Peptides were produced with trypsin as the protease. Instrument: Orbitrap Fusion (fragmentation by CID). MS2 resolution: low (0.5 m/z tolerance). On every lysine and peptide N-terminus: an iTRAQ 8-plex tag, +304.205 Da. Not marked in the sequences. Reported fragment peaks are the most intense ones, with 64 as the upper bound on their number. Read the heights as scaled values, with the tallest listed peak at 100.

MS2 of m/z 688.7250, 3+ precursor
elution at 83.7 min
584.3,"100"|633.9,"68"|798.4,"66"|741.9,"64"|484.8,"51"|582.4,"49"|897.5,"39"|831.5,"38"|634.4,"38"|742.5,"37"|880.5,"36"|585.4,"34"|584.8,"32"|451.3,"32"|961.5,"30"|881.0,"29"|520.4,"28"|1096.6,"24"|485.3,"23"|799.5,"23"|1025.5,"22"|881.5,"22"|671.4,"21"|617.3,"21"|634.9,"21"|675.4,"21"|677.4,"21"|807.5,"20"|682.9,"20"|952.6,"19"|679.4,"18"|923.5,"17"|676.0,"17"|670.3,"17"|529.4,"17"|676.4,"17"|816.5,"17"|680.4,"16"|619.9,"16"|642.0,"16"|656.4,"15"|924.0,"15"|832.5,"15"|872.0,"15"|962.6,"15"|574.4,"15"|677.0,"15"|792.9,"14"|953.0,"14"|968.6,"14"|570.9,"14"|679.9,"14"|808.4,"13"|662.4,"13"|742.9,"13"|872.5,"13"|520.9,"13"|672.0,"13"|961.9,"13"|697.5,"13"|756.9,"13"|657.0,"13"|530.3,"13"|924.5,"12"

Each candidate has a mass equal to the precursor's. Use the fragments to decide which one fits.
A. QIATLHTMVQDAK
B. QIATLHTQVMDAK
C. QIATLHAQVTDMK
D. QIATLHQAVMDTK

Result: C, QIATLHAQVTDMK. Matched b and y ions: 8 for A, 8 for B, 17 for C and 13 for D.

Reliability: 99%
Matched peaks:
584.3: b8²⁺
633.9: b9²⁺
798.4: y4
741.9: b11²⁺
484.8: b6²⁺
582.4: y2
897.5: y5
831.5: b5
880.5: y5-NH3
451.3: y1
520.4: b7²⁺
1096.6: y7
799.5: y4 isotope
1025.5: y6
617.3: y8²⁺ or b3
807.5: b12²⁺ or y12-H2O²⁺
682.9: p-H2O³⁺
679.4: y3-H2O
529.4: b2-NH3
816.5: y12²⁺
832.5: b5 isotope
968.6: b6
697.5: y3